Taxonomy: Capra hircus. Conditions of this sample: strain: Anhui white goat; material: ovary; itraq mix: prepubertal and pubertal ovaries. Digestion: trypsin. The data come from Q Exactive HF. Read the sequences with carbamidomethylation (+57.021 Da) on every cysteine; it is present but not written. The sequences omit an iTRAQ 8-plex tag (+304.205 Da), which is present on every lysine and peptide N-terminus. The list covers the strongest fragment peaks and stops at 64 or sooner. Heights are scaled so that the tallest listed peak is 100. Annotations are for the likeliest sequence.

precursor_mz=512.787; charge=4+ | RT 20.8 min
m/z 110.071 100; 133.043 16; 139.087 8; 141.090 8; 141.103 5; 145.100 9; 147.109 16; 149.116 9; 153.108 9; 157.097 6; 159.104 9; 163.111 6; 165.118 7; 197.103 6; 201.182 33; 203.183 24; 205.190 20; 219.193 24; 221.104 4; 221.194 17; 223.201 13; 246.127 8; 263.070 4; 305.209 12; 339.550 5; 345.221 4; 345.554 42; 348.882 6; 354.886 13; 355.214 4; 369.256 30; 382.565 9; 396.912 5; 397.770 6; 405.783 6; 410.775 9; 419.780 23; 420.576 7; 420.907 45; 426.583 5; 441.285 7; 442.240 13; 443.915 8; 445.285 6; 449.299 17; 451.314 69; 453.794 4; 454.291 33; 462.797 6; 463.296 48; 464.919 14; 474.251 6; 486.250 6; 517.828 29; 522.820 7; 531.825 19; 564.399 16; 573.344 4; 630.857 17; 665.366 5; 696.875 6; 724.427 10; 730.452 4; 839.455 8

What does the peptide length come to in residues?
9 residues in total.

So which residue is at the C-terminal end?
Lysine, written K.

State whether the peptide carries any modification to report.
Yes, list oxidation on M5.

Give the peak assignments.
110.071 [H immonium], 451.314 [y1], 463.296 [b3++], 454.291 [b3-H2O++], 369.256 [b1++], 419.780 [b2++], 531.825 [b4++], 564.399 [y2], 133.043 [C(cam) immonium], 442.240 [b6+++], 354.886 [b4+++], 305.209 [cleaved tag], 724.427 [y3], 410.775 [b2-H2O++], 839.455 [y4], 522.820 [b4-H2O++], 263.070 [internal-M(+15.99)D]

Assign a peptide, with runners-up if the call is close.
1. KTSHM(+15.99)DCIK [0.99]

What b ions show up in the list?
b1, b2, b3, b4 and b6.

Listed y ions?
y1, y2, y3 and y4.